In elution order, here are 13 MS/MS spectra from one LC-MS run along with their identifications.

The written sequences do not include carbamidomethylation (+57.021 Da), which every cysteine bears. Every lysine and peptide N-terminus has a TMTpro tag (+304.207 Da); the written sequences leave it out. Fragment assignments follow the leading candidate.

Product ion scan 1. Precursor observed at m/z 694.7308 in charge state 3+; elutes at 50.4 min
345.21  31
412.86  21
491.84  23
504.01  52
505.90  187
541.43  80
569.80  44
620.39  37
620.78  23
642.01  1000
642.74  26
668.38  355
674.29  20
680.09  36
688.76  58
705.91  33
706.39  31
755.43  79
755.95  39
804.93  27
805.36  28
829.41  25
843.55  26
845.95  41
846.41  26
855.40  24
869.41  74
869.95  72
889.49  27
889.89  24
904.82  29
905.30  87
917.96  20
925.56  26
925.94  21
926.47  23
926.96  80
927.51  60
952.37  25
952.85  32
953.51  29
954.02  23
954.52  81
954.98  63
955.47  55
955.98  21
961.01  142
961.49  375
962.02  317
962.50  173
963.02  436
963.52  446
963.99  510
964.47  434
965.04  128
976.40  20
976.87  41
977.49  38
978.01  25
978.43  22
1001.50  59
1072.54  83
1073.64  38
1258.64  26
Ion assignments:
345.21: y3
843.55: y8
1001.50: y10
1072.54: y11
1258.64: y13
845.95: y14²⁺
505.90: b4²⁺
541.43: b5²⁺
620.39: b7²⁺
705.91: b9²⁺
755.43: b10²⁺
804.93: b11²⁺
905.30: b13²⁺
954.52: b14²⁺
1073.64: y11 isotope
First choice: SKGEAGTGNVVEAVR
Confidence in the match: strong
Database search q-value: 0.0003; Protein's organism: Streptomyces formicae; Precursor neutral mass: 2081.171 Da

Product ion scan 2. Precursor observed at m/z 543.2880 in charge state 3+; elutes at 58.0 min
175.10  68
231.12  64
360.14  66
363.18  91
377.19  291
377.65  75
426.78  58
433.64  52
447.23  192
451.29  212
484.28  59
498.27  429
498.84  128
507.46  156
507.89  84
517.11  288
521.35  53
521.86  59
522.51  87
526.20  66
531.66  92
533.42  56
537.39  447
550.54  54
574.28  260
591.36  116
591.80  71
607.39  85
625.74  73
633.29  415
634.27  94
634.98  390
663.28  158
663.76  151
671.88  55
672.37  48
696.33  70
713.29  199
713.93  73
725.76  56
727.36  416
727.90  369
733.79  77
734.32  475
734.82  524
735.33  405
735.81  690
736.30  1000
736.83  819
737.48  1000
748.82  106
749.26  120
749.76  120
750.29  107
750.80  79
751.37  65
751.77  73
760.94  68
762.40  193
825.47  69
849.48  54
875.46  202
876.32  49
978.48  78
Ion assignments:
175.10: y1
360.14: y3
447.23: y4
633.29: y5
762.40: y6
875.46: y7
231.12: b1²⁺
377.19: b3²⁺
498.27: b5²⁺
591.36: b6²⁺
634.98: b7²⁺
663.28: b8²⁺
727.36: b9²⁺
607.39: b2-NH3
849.48: b4-NH3
537.39: parent-H2O³⁺
634.27: y5 isotope
876.32: y7 isotope
First choice: RYELEWSGQR
Confidence in the match: very strong
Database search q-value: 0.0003; Protein's organism: Streptomyces formicae; Precursor neutral mass: 1626.842 Da

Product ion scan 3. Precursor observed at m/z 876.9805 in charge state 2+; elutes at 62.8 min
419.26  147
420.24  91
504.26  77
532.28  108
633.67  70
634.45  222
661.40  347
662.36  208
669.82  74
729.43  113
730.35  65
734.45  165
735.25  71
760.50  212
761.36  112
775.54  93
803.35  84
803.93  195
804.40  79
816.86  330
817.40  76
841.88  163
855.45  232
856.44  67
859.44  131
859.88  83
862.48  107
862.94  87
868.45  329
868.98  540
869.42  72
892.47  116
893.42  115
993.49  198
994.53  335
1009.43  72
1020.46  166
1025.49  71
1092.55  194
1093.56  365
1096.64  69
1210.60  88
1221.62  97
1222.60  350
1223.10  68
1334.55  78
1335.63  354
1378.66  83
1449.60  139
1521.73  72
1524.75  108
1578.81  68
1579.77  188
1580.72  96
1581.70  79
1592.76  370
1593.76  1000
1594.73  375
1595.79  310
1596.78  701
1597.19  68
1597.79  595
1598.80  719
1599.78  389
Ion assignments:
729.43: y8
892.47: y9
993.49: y10
1092.55: y11
1221.62: y12
1334.55: y13
419.26: b1
532.28: b2
661.40: b3
760.50: b4
1578.81: b13
504.26: a2
868.45: parent-H2O²⁺
730.35: y8 isotope
761.36: b4 isotope
First choice: NLEVTYANGAAAVR
Confidence in the match: strong
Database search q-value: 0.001; Protein's organism: Streptomyces formicae; Precursor neutral mass: 1751.946 Da

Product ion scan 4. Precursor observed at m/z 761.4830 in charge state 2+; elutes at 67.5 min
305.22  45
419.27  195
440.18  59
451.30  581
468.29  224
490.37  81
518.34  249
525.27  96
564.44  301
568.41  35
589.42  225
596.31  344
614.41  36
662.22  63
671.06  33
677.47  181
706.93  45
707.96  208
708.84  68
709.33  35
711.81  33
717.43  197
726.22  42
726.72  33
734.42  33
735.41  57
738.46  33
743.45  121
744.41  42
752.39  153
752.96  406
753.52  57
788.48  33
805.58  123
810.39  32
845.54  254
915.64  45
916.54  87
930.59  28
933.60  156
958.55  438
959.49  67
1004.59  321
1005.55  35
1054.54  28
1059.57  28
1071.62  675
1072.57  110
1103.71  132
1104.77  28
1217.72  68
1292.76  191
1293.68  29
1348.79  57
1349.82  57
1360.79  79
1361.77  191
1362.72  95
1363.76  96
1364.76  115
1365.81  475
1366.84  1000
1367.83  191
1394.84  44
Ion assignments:
451.30: y1
564.44: y2
677.47: y3
805.58: y4
933.60: y5
1004.59: y6
1103.71: y7
419.27: b1
518.34: b2
589.42: b3
717.43: b4
845.54: b5
958.55: b6
1071.62: b7
788.48: y4-NH3
915.64: y5-H2O
916.54: y5-NH3
1054.54: b7-NH3
490.37: a2
930.59: a6
752.96: parent-H2O²⁺
959.49: b6 isotope
1005.55: y6 isotope
1072.57: b7 isotope
1104.77: y7 isotope
First choice: NVAQQLIK
Confidence in the match: very strong
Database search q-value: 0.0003; Protein's organism: Streptomyces formicae; Precursor neutral mass: 1520.951 Da

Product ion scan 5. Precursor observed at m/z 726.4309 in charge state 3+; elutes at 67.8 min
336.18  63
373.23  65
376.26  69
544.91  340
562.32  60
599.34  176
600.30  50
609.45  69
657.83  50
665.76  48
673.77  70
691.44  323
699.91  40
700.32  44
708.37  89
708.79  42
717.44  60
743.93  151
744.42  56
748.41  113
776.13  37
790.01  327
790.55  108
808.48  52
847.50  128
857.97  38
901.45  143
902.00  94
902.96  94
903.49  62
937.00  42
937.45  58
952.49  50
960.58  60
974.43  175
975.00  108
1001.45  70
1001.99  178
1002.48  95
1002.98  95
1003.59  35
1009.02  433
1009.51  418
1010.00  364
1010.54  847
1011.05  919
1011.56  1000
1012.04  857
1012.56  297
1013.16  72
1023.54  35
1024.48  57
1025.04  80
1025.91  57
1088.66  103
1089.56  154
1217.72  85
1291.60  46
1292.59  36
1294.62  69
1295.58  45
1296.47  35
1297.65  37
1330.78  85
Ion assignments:
373.23: y3
599.34: y5
1088.66: y7
544.91: y7²⁺
1217.72: y8
609.45: y8²⁺
1330.78: y9
743.93: y11²⁺
808.48: y12²⁺
857.97: y13²⁺
901.45: y14²⁺
376.26: b1
562.32: b3
691.44: b4
748.41: b5
847.50: b6
960.58: b7
1089.56: b8
790.01: b10²⁺
902.96: b12²⁺
952.49: b13²⁺
1001.99: b14²⁺
First choice: ASVEGVIEGKPEVVR
Confidence in the match: very strong
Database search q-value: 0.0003; Protein's organism: Streptomyces formicae; Precursor neutral mass: 2176.271 Da

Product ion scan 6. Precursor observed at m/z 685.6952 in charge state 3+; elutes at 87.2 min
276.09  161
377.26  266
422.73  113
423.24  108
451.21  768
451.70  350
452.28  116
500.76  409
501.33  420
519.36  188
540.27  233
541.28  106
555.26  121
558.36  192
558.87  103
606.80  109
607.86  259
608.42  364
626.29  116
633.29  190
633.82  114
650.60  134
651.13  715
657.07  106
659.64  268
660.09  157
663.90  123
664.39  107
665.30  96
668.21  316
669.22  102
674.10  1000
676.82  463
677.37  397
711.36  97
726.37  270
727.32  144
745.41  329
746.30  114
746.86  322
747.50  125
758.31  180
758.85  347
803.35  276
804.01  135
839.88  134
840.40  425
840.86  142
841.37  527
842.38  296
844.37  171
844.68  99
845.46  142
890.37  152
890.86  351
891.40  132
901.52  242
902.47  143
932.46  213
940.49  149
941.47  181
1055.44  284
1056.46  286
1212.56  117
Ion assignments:
276.09: y2
377.26: y3
540.27: y4
726.37: y5
841.37: y6
940.49: y7
1055.44: y8
519.36: b2
745.41: b4
844.37: b5
901.52: b6
500.76: b7²⁺
558.36: b8²⁺
607.86: b9²⁺
758.85: b11²⁺
840.40: b12²⁺
890.86: b13²⁺
941.47: b14²⁺
541.28: y4 isotope
727.32: y5 isotope
746.30: b4 isotope
842.38: y6 isotope
902.47: b6 isotope
First choice: TLPEVGVDVDWYTTR
Confidence in the match: very strong
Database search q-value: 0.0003; Protein's organism: Streptomyces formicae; Precursor neutral mass: 2054.064 Da

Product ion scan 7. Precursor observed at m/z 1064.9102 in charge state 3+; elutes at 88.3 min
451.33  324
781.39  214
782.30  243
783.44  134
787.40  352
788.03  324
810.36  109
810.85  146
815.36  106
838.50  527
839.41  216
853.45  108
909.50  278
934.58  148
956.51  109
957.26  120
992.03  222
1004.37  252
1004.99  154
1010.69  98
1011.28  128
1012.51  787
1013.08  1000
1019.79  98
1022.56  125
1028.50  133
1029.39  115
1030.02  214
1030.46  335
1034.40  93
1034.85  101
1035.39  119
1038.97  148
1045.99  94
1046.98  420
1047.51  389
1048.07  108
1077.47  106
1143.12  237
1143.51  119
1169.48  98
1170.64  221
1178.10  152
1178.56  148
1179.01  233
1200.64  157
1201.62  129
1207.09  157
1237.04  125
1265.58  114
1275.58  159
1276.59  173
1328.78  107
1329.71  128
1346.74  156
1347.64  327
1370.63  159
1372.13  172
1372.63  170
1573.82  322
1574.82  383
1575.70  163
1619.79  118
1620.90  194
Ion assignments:
451.33: y1
781.39: y5
838.50: y6
909.50: y7
1022.56: y8
1619.79: y15
810.36: y15²⁺
815.36: b6
1200.64: b10
1328.78: b12
1573.82: b14
787.40: b14²⁺
956.51: b18²⁺
1143.12: b22²⁺
1178.10: b23²⁺
839.41: y6 isotope
1201.62: b10 isotope
1574.82: b14 isotope
First choice: ASGPVVSNALGANMPAGITSALAGGSDAK
Confidence in the match: strong
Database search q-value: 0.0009; Protein's organism: Streptomyces formicae; Precursor neutral mass: 3191.709 Da

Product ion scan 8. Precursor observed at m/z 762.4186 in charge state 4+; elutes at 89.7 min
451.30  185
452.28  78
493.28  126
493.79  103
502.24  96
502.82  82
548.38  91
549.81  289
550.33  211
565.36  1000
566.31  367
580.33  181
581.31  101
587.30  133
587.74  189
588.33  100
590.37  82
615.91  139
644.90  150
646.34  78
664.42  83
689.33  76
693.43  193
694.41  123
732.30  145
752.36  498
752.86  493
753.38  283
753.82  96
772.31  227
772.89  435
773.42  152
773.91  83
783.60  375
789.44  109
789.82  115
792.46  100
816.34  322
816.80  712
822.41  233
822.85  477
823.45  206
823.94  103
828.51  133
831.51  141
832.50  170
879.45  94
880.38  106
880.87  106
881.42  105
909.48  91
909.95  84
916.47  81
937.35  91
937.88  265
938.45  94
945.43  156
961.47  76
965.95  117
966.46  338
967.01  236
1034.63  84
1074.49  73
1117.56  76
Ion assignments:
451.30: y1
565.36: y2
664.42: y3
772.89: y12²⁺
822.85: y13²⁺
880.38: y14²⁺
966.46: y17²⁺
590.37: b3
689.33: b4
916.47: b6
752.36: b13²⁺
548.38: y2-NH3
566.31: y2 isotope
First choice: ADVVNLSLGGGDTPGVDPLEATVNK
Confidence in the match: very strong
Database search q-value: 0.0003; Protein's organism: Streptomyces formicae; Precursor neutral mass: 3045.645 Da

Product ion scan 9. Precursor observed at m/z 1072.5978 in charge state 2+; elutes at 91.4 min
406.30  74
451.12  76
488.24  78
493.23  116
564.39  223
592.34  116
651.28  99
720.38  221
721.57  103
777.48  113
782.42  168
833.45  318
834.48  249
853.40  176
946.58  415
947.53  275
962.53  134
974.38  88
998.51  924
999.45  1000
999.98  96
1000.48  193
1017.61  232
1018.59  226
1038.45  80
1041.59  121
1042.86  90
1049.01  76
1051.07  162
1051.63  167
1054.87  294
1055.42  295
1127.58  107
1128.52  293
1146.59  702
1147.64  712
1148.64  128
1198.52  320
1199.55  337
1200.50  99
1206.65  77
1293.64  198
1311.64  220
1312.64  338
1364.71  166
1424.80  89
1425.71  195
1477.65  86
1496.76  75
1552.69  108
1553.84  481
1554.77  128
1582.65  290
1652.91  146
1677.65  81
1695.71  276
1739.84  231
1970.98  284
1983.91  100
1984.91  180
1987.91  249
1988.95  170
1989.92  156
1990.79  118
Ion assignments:
451.12: y9²⁺
998.51: y10
1127.58: y11
1198.52: y12
1311.64: y13
1424.80: y14
1552.69: y16
406.30: b1
493.23: b2
592.34: b3
720.38: b5
833.45: b6
946.58: b7
1017.61: b8
1146.59: b9
1293.64: y13-H2O
999.45: b8-H2O
1128.52: b9-H2O
564.39: a3 or y11²⁺
721.57: b5 isotope
947.53: b7 isotope
First choice: TSVGALLAEPGGAAELLDR
Confidence in the match: very strong
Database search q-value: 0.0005; Protein's organism: Streptomyces formicae; Precursor neutral mass: 2143.181 Da

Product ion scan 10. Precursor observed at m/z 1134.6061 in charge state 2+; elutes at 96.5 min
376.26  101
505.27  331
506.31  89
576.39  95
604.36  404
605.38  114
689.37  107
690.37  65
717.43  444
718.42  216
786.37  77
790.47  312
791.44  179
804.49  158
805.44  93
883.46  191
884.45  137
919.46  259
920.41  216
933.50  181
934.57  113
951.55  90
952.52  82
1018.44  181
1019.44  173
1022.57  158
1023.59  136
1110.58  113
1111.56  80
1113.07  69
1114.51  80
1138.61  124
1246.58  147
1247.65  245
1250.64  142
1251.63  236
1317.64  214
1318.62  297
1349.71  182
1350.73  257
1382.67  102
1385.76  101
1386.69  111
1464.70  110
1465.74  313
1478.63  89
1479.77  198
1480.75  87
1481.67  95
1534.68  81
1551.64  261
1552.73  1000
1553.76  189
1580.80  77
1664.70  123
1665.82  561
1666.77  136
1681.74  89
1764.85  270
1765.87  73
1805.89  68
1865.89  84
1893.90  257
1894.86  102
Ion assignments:
689.37: y7
790.47: y8
919.46: y9
1018.44: y10
1246.58: y12
1317.64: y13
1464.70: y14
1551.64: y15
1664.70: y16
376.26: b1
505.27: b2
604.36: b3
717.43: b4
804.49: b5
951.55: b6
1022.57: b7
1250.64: b9
1349.71: b10
1893.90: b16
1114.51: y11-NH3
1534.68: y15-NH3
786.37: b5-H2O
933.50: b6-H2O
1805.89: b15-NH3
576.39: a3
506.31: b2 isotope
605.38: b3 isotope
718.42: b4 isotope
791.44: y8 isotope
805.44: b5 isotope
934.57: b6-H2O isotope
1894.86: b16 isotope
First choice: AEVISFADLVETGSVAEAR
Confidence in the match: very strong
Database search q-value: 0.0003; Protein's organism: Streptomyces formicae; Precursor neutral mass: 2267.198 Da

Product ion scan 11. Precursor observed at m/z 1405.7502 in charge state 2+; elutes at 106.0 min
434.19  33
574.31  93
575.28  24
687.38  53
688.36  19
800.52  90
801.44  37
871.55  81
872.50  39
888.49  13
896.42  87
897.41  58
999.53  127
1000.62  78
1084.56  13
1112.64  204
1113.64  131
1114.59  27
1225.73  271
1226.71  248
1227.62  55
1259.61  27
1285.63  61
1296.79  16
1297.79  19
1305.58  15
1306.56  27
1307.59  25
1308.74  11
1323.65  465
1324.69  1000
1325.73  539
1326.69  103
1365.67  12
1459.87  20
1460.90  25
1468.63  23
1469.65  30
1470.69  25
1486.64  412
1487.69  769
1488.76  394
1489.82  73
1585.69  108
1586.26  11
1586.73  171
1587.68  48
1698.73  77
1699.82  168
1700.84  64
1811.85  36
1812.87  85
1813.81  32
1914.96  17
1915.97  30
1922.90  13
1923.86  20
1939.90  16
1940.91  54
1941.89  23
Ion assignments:
434.19: y4
896.42: y8
1323.65: y12
1486.64: y13
1585.69: y14
1698.73: y15
1811.85: y16
574.31: b3
687.38: b4
800.52: b5
871.55: b6
999.53: b7
1225.73: b9
1324.69: b10
1487.69: b11
1914.96: b15
1305.58: y12-H2O
1306.56: y12-NH3
1468.63: y13-H2O
1459.87: a11
1112.64: b8 or y10
575.28: b3 isotope
688.36: b4 isotope
801.44: b5 isotope
872.50: b6 isotope
897.41: y8 isotope
1000.62: b7 isotope
1307.59: y12-NH3 isotope
1325.73: b10 isotope
1488.76: b11 isotope
First choice: GPDILAQLLVYPNTDYLADTASR
Confidence in the match: very strong
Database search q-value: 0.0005; Protein's organism: Streptomyces formicae; Precursor neutral mass: 2809.486 Da

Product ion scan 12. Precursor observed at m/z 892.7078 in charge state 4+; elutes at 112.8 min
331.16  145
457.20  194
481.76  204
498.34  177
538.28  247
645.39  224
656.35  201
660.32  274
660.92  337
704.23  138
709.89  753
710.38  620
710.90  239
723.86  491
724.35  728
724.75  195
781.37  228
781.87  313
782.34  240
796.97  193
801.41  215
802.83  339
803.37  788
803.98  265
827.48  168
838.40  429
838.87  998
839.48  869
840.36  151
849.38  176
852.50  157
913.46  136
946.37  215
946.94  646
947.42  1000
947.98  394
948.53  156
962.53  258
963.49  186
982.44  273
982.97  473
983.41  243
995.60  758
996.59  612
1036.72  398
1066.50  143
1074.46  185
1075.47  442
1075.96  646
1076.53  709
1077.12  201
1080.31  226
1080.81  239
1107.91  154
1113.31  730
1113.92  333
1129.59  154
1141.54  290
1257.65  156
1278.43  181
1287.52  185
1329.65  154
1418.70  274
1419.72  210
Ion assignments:
331.16: y3
827.48: y8
995.60: y10
1066.50: y11
723.86: y15²⁺
781.87: y16²⁺
838.87: y17²⁺
947.42: y19²⁺
982.97: y20²⁺
1075.96: y21²⁺
849.38: b6
962.53: b7
1418.70: b11
1287.52: b22²⁺
645.39: b4-H2O
498.34: y10²⁺ or y5-NH3
963.49: b7 isotope
996.59: y10 isotope
1419.72: b11 isotope
First choice: TSAVDALIDEVWADTDDPPADAPAALQALVGR
Confidence in the match: strong
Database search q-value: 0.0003; Protein's organism: Streptomyces formicae; Precursor neutral mass: 3566.802 Da

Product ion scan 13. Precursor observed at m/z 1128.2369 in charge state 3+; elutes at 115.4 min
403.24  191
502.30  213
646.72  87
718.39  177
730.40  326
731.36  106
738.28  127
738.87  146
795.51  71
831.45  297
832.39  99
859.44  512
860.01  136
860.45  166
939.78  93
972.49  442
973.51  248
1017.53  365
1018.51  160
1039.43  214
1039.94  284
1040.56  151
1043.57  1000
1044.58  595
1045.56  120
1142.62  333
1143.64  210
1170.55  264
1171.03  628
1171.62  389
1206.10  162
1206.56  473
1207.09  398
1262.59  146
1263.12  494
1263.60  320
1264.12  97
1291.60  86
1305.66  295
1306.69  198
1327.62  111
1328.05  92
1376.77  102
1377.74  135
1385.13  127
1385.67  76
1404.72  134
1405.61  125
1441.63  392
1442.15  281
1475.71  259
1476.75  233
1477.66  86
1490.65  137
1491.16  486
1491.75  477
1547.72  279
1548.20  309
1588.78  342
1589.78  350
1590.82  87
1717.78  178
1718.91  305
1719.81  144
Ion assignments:
403.24: y3
502.30: y4
730.40: y6
859.44: y7
972.49: y8
1043.57: y9
1142.62: y10
1305.66: y11
1376.77: y12
718.39: b4
831.45: b5
1017.53: b6
1291.60: b8
1404.72: b9
1475.71: b10
1588.78: b11
1717.78: b12
939.78: b13²⁺
1039.94: b15²⁺
1171.03: b17²⁺
1206.56: b18²⁺
1263.12: b19²⁺
1327.62: b20²⁺
1385.13: b21²⁺
1441.63: b22²⁺
1491.16: b23²⁺
1547.72: b24²⁺
1263.60: a8
731.36: y6 isotope
832.39: b5 isotope
973.51: y8 isotope
1018.51: b6 isotope
1044.58: y9 isotope
1143.64: y10 isotope
1306.69: y11 isotope
1405.61: b9 isotope
1476.75: b10 isotope
1589.78: b11 isotope
First choice: GDQILWNCLALECEAYVAIEDIVIDR
Confidence in the match: very strong
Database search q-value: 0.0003; Protein's organism: Streptomyces formicae; Precursor neutral mass: 3381.689 Da

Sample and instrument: Origin (species): Streptomyces formicae. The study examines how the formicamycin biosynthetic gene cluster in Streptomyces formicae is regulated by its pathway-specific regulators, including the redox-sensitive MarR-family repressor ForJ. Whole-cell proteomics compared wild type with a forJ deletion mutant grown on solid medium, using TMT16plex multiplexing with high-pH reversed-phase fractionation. Sample conditions: material: whole-cell biomass; medium: SFM agar; time: 5 days growth. The proteins had been digested by trypsin. Acquired on Orbitrap Eclipse with CID. Fragments were measured at unit resolution, so match them within 0.5 m/z.